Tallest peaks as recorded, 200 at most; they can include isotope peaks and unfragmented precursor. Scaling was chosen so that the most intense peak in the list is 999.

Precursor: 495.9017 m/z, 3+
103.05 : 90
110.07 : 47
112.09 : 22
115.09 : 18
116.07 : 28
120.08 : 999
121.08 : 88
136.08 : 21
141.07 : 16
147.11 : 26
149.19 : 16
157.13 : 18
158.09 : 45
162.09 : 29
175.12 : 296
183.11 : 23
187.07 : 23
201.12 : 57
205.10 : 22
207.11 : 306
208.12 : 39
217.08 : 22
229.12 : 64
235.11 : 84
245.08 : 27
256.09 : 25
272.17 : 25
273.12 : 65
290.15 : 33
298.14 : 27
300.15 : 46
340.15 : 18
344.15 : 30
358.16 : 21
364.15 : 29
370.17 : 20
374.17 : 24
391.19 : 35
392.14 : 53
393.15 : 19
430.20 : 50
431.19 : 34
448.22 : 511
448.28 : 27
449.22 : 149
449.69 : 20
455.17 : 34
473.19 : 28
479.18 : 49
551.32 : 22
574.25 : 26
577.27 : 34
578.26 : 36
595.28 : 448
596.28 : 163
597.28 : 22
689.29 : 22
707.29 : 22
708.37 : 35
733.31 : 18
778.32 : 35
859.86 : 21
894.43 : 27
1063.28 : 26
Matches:
1. SFEDLDALFGTDR	99%
Intensity explained: 87%
Cleavages seen: 11 of 12
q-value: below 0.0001
Measured neutral mass: 1484.683 Da
Peak identities:
  120.08 immonium F
  448.22 y(4)+
  595.28 y(5)+
  207.11 a(2)+
  175.12 y(1)+
  596.28 y(5)+ isotope
  449.22 y(4)+ isotope
  121.08 immonium F isotope
  235.11 b(2)+
  273.12 y(2)-NH3+
  229.12 int. DL
  201.12 int. DL-CO
  392.14 int. FED
  430.20 y(4)-H2O+
  479.18 b(4)+
  300.15 int. LDA
  158.09 y(1)-NH3+
  208.12 a(2)+ isotope
  578.26 y(5)-NH3+
  391.19 y(3)+
  708.37 y(6)+
  778.32 b(7)+
  577.27 y(5)-H2O+
  431.19 y(4)-NH3+
  290.15 y(2)+
  344.15 int. DLD
  364.15 b(3)+
  894.43 y(8)+
  298.14 y(5)++
  245.08 int. ED
  574.25 b(5)-H2O+
  374.17 y(3)-NH3+
  187.07 int. DA
  597.28 y(5)+ 2nd isotope
  217.08 int. TD
  707.29 b(6)+
  112.09 immonium R-NH3
  689.29 b(6)-H2O+
  205.10 int. FG
  358.16 int. EDL
  393.15 int. FED isotope
  340.15 int. EDL-H2O

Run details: Protease used: trypsin. Precursors were fragmented using HCD.